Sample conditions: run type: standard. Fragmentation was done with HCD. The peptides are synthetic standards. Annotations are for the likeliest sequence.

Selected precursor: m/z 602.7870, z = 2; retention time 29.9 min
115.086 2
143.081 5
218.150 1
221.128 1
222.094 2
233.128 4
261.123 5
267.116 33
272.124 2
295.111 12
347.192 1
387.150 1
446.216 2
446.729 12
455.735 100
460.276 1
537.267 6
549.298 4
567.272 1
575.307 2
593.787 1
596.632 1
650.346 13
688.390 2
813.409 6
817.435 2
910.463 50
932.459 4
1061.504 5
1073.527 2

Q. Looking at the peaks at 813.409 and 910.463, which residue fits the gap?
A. gap=97.054; residue=proline (P); residue mass=97.053

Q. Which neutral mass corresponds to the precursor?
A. Result 1203.559 Da; calc: (m/z − 1.00728) × 2.

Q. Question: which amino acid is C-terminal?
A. That is arginine (R).

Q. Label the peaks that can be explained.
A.
  549.30 y5
  650.35 y6 +T
  813.41 y7 +Y
  910.46 y8 +P
  455.74 y8^2
  1073.53 y9 +Y
  537.27 y9^2
  295.11 b2 +MY
  446.73 y8-18^2
  267.12 a2
  593.79 p-18^2
  233.13 int YP-28
  261.12 int YP

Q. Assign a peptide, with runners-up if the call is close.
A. MYPYTSSSLR
Certainty: near certain, 99%

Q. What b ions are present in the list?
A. b2.

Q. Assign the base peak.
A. m/z 455.735 is labelled y8^2, which refers to the last 8 residues (PYTSSSLR), charge 2+.

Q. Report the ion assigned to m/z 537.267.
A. m/z 537.267, ion y9^2, the last 9 residues (YPYTSSSLR), charge 2+.